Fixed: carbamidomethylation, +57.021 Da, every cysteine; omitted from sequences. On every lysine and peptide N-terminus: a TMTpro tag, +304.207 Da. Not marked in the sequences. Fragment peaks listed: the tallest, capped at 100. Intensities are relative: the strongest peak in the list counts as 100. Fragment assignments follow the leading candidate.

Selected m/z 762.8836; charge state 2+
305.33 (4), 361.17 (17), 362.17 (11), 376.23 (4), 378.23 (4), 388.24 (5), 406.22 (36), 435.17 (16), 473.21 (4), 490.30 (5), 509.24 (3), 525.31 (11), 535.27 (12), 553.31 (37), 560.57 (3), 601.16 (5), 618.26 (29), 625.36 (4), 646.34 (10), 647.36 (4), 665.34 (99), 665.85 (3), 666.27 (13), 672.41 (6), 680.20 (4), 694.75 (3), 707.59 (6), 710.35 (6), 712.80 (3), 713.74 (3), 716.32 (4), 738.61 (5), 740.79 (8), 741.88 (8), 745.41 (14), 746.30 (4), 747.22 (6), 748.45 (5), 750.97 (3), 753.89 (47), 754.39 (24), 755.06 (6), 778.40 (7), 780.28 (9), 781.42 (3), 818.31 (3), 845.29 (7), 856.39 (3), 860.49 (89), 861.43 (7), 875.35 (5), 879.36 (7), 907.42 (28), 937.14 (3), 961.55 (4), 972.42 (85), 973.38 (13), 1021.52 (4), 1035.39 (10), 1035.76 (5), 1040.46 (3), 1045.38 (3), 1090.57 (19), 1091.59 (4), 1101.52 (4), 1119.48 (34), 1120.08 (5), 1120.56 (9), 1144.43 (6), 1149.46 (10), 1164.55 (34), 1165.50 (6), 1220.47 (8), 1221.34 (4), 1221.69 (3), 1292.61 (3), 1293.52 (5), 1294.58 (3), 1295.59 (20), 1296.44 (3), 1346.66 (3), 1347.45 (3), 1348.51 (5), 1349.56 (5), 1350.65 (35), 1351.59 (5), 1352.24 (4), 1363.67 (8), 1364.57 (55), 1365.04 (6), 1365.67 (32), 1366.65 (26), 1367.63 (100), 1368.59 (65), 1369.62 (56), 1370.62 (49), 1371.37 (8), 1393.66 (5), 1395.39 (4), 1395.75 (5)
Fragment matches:
361.17 → y3
490.30 → y4
618.26 → y5
747.22 → y6
818.31 → y7
875.35 → y8
972.42 → y9
1119.48 → y10
406.22 → b1
553.31 → b2
778.40 → b5
907.42 → b6
1035.39 → b7
1164.55 → b8
1350.65 → b10
473.21 → y4-NH3
1101.52 → y10-H2O
535.27 → b2-H2O
378.23 → a1
525.31 → a2
753.89 → parent-H2O++
973.38 → y9 13C
1165.50 → b8 13C
1351.59 → b10 13C
Proposed peptide: TFPGAEQEGER (99%)
PTMs: only the fixed ones
Chemical formula: C59[13C]7H102N16[15N]2O23
Calculated monoisotopic mass: 1523.7541 Da
Error: -0.9 ppm
Matched intensity: 33%
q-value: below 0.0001
Precursor neutral mass: 1523.753 Da
Order not shown by the fragments: G9-E10

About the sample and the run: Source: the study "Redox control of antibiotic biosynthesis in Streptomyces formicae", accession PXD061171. The sample derives from Streptomyces formicae. The peptides come from proteins digested with trypsin. Recorded with CID fragmentation (instrument: Orbitrap Eclipse). MS2 resolution: low (0.5 m/z tolerance).